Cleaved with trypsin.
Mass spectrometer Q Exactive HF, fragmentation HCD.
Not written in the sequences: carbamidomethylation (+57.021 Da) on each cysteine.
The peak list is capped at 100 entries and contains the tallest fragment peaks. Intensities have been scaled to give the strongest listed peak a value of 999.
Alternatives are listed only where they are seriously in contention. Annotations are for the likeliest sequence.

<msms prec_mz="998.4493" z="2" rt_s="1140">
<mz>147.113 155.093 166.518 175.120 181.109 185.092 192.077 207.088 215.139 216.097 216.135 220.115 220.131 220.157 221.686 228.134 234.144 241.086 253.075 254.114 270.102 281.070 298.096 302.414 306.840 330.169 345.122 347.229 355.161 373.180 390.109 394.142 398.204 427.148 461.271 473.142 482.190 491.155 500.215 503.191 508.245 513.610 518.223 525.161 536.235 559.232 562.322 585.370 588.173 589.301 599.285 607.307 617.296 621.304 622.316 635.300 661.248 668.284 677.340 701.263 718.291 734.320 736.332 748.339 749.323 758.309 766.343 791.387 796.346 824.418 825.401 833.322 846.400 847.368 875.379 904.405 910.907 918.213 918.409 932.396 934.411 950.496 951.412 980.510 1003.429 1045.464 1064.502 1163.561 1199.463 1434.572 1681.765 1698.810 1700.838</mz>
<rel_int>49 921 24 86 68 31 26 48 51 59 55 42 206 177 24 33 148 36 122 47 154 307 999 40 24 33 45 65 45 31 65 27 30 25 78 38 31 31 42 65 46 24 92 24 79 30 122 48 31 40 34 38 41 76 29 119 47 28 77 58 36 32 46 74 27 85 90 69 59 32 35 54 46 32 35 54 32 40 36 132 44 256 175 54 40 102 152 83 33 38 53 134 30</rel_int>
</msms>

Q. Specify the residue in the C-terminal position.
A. Lysine [K].

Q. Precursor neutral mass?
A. 1994.884 Da, from (m/z − 1.00728) × 2.

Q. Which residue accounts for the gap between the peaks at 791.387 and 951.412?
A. The gap equals 160.025 and corresponds to cysteine (C) with carbamidomethylation, which has a residue mass of 160.031.

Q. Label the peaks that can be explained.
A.
mz,ion
147.113,y1 +K
234.144,y2 +S
347.229,y3 +L
461.271,y4 +N
562.322,y5 +T
677.340,y6 +D
791.387,y7 +N
951.412,y8 +C
1064.502,y9 +I
1163.561,y10 +V
1698.810,y15
298.096,b2 +HC
482.190,b4 +PS
833.322,b7 +STY
932.396,b8 +V
1045.464,b9 +I
1434.572,b12 +CND
216.135,y2-18
934.411,y8-17
1681.765,y15-17
270.102,a2
345.122,int(CPS)
390.109,int(CND)
491.155,int(CNDT)
503.191,int(ICND)
536.235,int(PSSTY)
635.300,int(PSSTYV)

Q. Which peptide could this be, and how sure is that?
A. {"HCPSSTYVICNDTNLSK": "very strong"}

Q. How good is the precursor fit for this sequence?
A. The calculated m/z equals 998.4486; accordingly, the error equals +0.7 ppm.

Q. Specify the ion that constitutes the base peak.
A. The annotation at m/z 298.096 is b2, which stands for the first 2 residues (HC), charge 1+.

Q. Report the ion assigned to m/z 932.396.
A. m/z: 932.396 | Ion: b8 | Description: the first 8 residues (HCPSSTYV), charge 1+